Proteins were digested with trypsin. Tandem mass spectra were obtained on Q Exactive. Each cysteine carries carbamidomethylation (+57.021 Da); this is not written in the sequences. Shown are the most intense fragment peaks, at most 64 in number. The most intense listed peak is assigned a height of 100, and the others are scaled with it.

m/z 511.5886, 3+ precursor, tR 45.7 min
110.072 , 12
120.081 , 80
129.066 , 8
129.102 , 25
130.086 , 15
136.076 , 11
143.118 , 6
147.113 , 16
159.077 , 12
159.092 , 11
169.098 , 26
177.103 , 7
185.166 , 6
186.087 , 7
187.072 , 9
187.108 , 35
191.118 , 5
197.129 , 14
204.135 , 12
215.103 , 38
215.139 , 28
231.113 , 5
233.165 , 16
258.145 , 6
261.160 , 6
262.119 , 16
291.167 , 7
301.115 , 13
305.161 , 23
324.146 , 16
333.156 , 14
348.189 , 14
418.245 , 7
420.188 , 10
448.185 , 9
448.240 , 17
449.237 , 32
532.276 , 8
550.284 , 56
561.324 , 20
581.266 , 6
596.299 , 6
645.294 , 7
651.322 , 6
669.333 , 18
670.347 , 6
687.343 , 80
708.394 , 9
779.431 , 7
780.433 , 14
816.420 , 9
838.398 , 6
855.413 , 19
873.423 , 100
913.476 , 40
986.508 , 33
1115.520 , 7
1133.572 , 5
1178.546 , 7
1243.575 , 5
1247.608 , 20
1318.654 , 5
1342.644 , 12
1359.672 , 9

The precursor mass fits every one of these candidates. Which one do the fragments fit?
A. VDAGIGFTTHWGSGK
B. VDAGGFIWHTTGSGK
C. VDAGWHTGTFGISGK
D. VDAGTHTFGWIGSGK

Option: B; peptide: VDAGGFIWHTTGSGK. Matched ions (b and y): 8 for A, 13 for B, 6 for C and 8 for D.

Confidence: very high, 99%
Ions assigned:
- y_1, 147.113
- y_2, 204.135
- y_3, 291.167
- y_4, 348.189
- y_5, 449.237
- y_6, 550.284
- y_7, 687.343
- y_8, 873.423
- y_9, 986.508
- y_10, 1133.572
- y_12, 1247.608
- y_13, 1318.654
- b_2, 215.103
- y_1-H2O, 129.102
- y_1-NH3, 130.086
- y_6-H2O, 532.276
- y_7-H2O, 669.333
- y_8-H2O, 855.413
- y_13-NH3++, 651.322
- a_2, 187.108
- a_3, 258.145
- int AG, 129.066
- int TG, 159.077
- int AGG, 186.087
- int DA, 187.072
- int FI-CO, 233.165
- int FI, 261.160
- int GGF, 262.119
- int DAGG, 301.115
- int WH, 324.146
- int AGGF, 333.156
- immonium H, 110.072
- immonium F, 120.081
- immonium W, 159.092